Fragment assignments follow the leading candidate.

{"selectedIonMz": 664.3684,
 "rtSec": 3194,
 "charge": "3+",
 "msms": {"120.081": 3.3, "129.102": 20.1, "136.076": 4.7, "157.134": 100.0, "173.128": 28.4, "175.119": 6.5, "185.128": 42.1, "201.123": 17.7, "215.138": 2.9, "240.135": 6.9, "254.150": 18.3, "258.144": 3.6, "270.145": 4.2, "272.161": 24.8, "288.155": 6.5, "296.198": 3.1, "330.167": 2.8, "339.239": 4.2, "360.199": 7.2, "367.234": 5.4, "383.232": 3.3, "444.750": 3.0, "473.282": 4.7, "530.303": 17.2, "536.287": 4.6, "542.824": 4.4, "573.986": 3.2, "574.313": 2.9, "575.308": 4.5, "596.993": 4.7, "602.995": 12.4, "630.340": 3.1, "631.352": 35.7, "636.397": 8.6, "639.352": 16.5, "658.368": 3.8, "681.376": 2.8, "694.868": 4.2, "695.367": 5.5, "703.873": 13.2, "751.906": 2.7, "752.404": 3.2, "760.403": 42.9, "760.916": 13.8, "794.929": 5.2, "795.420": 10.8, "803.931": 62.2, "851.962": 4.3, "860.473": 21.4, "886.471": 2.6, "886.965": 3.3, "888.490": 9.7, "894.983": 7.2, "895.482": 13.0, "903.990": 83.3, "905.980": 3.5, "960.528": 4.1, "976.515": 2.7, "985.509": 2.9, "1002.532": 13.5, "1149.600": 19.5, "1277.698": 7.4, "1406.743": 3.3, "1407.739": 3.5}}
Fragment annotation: 157.134 a2+ | 903.990 y16++ | 803.931 y14++ | 185.128 b2+ | 631.352 y6+ | 173.128 internal LS-CO | 272.161 b3+ | 860.473 y15++ | 1149.600 y10+ | 254.150 b3-H2O+ | 201.123 internal LS | 530.303 y5+ | 639.352 y11++ | 1002.532 y9+ | 703.873 y12++ | 895.482 y16-NH3++ | 602.995 y16+++ | 795.420 y14-NH3++ | 888.490 y8+ | 1277.698 y11+ | 360.199 y3+ | 894.983 y16-H2O++ | 240.135 internal EK-H2O | 288.155 internal SLS | 175.119 y1+ | 695.367 y12-H2O++ isotope | 367.234 b4-H2O+ | 794.929 y14-H2O++ | 473.282 y4+ | 575.308 y10++ | 694.868 y12-H2O++ | 270.145 internal SLS-H2O | 960.528 y17++ | 658.368 p-H2O+++ | 258.144 internal EK | 1407.739 y12+ isotope | 120.081 imm. F | 1406.743 y12+ | 752.404 y13-NH3++ isotope | 573.986 y15+++ | 630.340 y11-H2O++ | 444.750 y8++ | 985.509 y9-NH3+ | 330.167 internal SLE | 751.906 y13-NH3++
Putative peptide: ALSLSLEKFNKETGLANR (near certain)
Modifications: none
Formula: C87H147N25O28
Precursor mass error: -0.7 ppm
Share of listed intensity explained: 83%
Protein: Cystatin fetuin-B-type domain-containing protein (A0A8P4G3X5)
Protein positions: 166-183
Precursor neutral mass: 1990.083 Da

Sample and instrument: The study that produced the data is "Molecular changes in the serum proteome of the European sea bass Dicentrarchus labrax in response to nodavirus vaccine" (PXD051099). The biological material was derived from Dicentrarchus labrax. Serum proteins run briefly into SDS-PAGE, excised as a single band, trypsin digested; peptides separated by reverse-phase nanoLC (Vanquish Neo) and analysed label-free on an Orbitrap Exploris 480. Sample conditions: material: blood serum. Protease used: trypsin. The spectra were recorded on Orbitrap Exploris 480.